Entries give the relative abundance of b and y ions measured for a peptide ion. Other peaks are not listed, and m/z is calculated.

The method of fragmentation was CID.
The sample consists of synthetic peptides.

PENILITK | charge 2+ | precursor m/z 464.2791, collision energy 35
147.11 4 y_1
227.10 25 b_2
248.16 20 y_2
341.15 18 b_3
361.24 14 y_3
454.23 13 b_4
474.33 16 y_4
567.31 15 b_5
587.41 13 y_5
680.40 12 b_6
701.46 100 y_6
781.45 4 b_7
830.50 37 y_7

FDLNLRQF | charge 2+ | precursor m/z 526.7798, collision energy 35
166.09 27 y_1
263.10 40 b_2
282.17 3 y_4^2+
294.14 12 y_2
376.19 19 b_3
380.21 5 b_6^2+
395.73 21 y_6^2+
444.24 100 b_7^2+
450.25 66 y_3
453.25 11 y_7^2+
490.23 23 b_4
563.33 37 y_4
603.31 22 b_5
677.37 66 y_5
759.41 31 b_6
790.46 63 y_6
887.47 46 b_7
905.48 11 y_7

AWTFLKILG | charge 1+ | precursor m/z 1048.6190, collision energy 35
430.30 2 y_4
506.24 1 b_4
619.32 12 b_5
690.45 1 y_6
747.42 8 b_6
791.50 1 y_7
860.50 89 b_7
973.59 100 b_8

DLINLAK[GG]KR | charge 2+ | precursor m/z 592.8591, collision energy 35
175.12 5 y_1
229.12 21 b_2
303.21 13 y_2
308.70 2 y_4^2+
342.20 13 b_3
365.24 4 y_5^2+
422.26 41 y_6^2+
441.76 2 b_7^2+
456.25 16 b_4
478.80 84 y_7^2+
505.80 1 b_8^2+
535.35 100 y_8^2+
545.35 33 y_3
569.33 13 b_5
616.39 84 y_4
640.37 4 b_6
729.47 34 y_5
843.52 72 y_6
882.50 6 b_7
956.60 11 y_7
1010.60 3 b_8

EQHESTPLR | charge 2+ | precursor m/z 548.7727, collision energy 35
175.12 4 y_1
385.26 17 y_3
395.17 8 b_3
420.22 100 y_7^2+
484.25 12 y_8^2+
486.30 8 y_4
524.21 8 b_4
573.34 33 y_5
702.38 25 y_6
712.29 4 b_6
839.44 21 y_7
922.43 4 b_8

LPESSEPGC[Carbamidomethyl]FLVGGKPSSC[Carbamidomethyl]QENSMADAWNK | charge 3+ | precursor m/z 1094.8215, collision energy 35
427.22 2 b_4
447.24 2 y_3
514.25 1 b_5
518.27 9 y_4
633.30 3 y_5
643.29 10 b_6
704.34 3 y_6
835.38 2 y_7
862.85 12 y_15^2+
922.41 3 y_8
926.90 3 y_16^2+
955.41 5 y_17^2+
957.40 2 b_9
983.92 31 y_18^2+
1033.46 10 y_19^2+
1036.45 4 y_9
1059.49 2 b_20^2+
1104.47 2 b_10
1163.53 5 y_21^2+
1165.49 3 y_10
1217.55 4 b_11
1224.54 1 b_23^2+
1243.55 2 y_22^2+
1272.06 4 y_23^2+
1293.55 2 y_11
1316.62 10 b_12
1320.59 100 y_24^2+
1325.58 1 b_25^2+
1373.64 2 b_13
1383.10 13 b_26^2+
1385.11 9 y_25^2+
1418.61 2 b_27^2+
1428.62 11 y_26^2+
1430.66 2 b_14
1453.58 2 y_12
1472.14 18 y_27^2+
1511.65 2 b_28^2+
1536.66 10 y_28^2+
1540.62 2 y_13
1558.76 3 b_15
1568.68 2 b_29^2+
1724.70 12 y_15
1966.84 1 y_18